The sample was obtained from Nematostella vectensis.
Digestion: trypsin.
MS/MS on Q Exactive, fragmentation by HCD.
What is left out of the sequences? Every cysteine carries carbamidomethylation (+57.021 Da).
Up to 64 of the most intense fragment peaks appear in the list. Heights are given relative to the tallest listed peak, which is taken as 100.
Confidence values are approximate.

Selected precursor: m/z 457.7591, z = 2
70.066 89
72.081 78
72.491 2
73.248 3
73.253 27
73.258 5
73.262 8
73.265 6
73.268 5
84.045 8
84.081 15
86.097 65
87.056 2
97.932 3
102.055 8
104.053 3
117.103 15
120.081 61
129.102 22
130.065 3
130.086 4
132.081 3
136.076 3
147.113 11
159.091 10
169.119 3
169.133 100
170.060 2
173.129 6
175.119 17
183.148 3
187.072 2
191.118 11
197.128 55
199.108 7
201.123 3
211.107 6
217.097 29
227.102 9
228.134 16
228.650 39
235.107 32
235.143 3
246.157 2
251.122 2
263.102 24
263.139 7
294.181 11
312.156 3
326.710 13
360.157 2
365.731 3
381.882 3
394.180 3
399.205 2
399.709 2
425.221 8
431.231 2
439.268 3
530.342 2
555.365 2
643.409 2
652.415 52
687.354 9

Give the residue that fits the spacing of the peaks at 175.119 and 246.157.
A gap of 71.038 fits alanine (A), residue mass 71.037.

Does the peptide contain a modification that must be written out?
None to report.

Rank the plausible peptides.
FDPVPIAR - 90%

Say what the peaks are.
70.066 (immonium P), 72.081 (immonium V), 86.097 (immonium L/I), 120.081 (immonium F), 169.133 (int. PV-CO), 175.119 (y1), 197.128 (int. PV), 228.650 (y4++), 235.107 (a2), 246.157 (y2), 263.102 (b2), 294.181 (int. PVP), 312.156 (int. DPV), 326.710 (y6++), 360.157 (b3), 439.268 (y4-NH3), 555.365 (y5), 652.415 (y6)

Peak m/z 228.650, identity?
What appears at m/z 228.650 is y4++, namely the last 4 residues (PIAR), charge 2+.

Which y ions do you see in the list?
y1, y2, y4, y5 and y6.

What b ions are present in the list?
b2 and b3.